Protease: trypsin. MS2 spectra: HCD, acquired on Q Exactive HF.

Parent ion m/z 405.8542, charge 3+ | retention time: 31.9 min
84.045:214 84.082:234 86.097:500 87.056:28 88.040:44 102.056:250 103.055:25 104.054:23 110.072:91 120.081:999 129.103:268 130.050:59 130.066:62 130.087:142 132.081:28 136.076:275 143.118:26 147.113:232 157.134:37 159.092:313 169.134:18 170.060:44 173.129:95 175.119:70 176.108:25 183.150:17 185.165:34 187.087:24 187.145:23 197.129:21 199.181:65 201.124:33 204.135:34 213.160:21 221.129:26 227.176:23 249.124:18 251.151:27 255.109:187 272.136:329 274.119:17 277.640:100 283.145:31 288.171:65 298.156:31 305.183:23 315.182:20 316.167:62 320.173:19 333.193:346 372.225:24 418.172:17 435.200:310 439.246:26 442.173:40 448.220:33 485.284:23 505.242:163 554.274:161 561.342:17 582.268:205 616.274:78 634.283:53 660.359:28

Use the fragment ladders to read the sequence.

From precursor m/z 405.8542 and charge 3+, the neutral mass comes to 1214.541 Da.

Beginning at water plus a proton (19.018), read the y ions from the C-terminus:
y1 147.113: +128.095 = K
y2 333.193: +186.080 = W
y3 448.220: +115.027 = D
y4 505.242: +57.022 = G
y5 634.283: +129.041 = E
Mass difference, last y ion to MH+: 581.27 = residues not identified by this step

b ions, from the N-terminus, starting at a proton (1.007):
b2 272.136: +271.129 = possibly D + R
b3 435.200: +163.064 = Y
b4 582.268: +147.068 = F

Putting the steps together: <gap 271.129>YFEGDWK. This is not a full sequence.

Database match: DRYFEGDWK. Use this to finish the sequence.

- DR: calculated 271.128, observed 271.129
The whole peptide comes to 1214.536 Da, against 1214.541 measured.

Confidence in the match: 99%
Ion assignments: {"imm(E-H2O)": 84.045, "imm(K-NH3)": 84.082, "a1": 88.040, "imm(E)": 102.056, "imm(F)": 120.081, "y1-H2O": 129.103, "y1-NH3": 130.087, "imm(Y)": 136.076, "y1": 147.113, "imm(W)": 159.092, "b2-NH3": 255.109, "b2": 272.136, "y2-H2O": 315.182, "y2-NH3": 316.167, "int(RY)": 320.173, "y2": 333.193, "b3-NH3": 418.172, "b3": 435.200, "y3": 448.220, "y4": 505.242, "a4": 554.274, "b4": 582.268, "y5-H2O": 616.274, "y5": 634.283}